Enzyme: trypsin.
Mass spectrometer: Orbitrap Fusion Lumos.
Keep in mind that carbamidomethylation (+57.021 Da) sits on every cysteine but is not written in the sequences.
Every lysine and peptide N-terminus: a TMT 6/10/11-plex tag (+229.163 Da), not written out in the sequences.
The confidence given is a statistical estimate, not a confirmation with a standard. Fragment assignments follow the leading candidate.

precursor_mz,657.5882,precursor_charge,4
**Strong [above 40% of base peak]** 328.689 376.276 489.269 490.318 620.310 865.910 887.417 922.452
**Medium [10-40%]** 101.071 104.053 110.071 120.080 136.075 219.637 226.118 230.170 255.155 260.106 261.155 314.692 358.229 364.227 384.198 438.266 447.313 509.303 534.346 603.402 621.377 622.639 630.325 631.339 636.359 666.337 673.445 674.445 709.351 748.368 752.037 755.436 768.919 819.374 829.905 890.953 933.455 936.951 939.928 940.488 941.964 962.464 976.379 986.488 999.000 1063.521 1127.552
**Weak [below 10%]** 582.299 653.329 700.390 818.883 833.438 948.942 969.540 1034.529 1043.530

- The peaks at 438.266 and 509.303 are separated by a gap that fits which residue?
  The separation is 71.037, consistent with alanine (A) at residue mass 71.037.

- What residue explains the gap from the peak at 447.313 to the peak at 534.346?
  The match is serine (S): gap 87.033, residue mass 87.032.

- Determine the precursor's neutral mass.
  2626.324 Da, found by subtracting 1.00728 from the m/z and multiplying the difference by 4.

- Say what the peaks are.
  376.276 is y1, 447.313 is y2, 534.346 is y3, 621.377 is y4, 829.905 is y12++, 887.417 is y13++, 936.951 is y14++, 986.488 is y15++, 438.266 is b2, 219.637 is b2++, 509.303 is b3, 255.155 is b3++, 328.689 is b4++, 755.436 is b5, 969.540 is b7, 865.910 is b13++, 922.452 is b14++, 653.329 is prec-NH3++++, 110.071 is Imm-H, 120.080 is Imm-F, 136.075 is Imm-Y, 230.170 is intact tag

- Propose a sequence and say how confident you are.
  AHAFVVDCSNREDIYSSAK, 99%

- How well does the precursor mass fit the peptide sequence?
  Computed m/z 657.5877, giving +0.8 ppm error.

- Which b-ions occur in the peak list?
  b2, b3, b4, b5, b7, b13 and b14.